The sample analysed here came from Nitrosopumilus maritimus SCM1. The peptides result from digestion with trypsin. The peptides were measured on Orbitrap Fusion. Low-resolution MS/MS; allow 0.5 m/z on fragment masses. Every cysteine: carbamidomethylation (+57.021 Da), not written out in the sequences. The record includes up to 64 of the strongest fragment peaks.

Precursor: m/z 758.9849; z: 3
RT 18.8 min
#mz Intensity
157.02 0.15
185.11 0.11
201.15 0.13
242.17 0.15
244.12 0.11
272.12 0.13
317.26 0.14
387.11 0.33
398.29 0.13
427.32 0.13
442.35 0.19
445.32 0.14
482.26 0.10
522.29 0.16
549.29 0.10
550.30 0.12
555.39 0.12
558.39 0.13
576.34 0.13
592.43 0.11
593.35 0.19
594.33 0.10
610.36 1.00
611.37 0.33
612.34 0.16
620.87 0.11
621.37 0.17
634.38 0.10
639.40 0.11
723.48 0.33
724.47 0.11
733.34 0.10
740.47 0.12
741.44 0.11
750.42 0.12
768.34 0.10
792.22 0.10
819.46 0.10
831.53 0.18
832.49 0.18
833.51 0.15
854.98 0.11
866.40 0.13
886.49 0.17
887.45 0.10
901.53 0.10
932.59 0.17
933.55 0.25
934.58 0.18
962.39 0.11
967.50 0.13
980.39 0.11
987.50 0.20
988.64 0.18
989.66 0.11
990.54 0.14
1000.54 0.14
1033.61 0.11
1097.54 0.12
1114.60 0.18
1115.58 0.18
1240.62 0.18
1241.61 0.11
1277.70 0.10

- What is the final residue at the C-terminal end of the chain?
  K, lysine.

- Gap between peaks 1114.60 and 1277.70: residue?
  The difference is 163.10, which corresponds to tyrosine (Y), residue mass 163.06.

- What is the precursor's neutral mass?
  2273.933 Da [(m/z − 1.00728) × 3].

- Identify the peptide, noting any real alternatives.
  QCDYAGDSTYNNYLPDNHK 99%

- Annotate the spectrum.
  * 272.12 = b2-NH3
* 387.11 = b3-NH3
* 398.29 = y3
* 593.35 = y5-NH3
* 610.36 = y5
* 611.37 = y5 13C
* 639.40 = y10²⁺
* 723.48 = y6
* 724.47 = y6 13C
* 733.34 = y12²⁺
* 819.46 = y14²⁺
* 854.98 = y15²⁺
* 886.49 = y7
* 887.45 = y7 13C
* 980.39 = b9-H2O
* 987.50 = b17-H2O²⁺
* 1000.54 = y8
* 1097.54 = y9-NH3
* 1114.60 = y9
* 1277.70 = y10

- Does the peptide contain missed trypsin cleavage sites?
  No missed cleavages.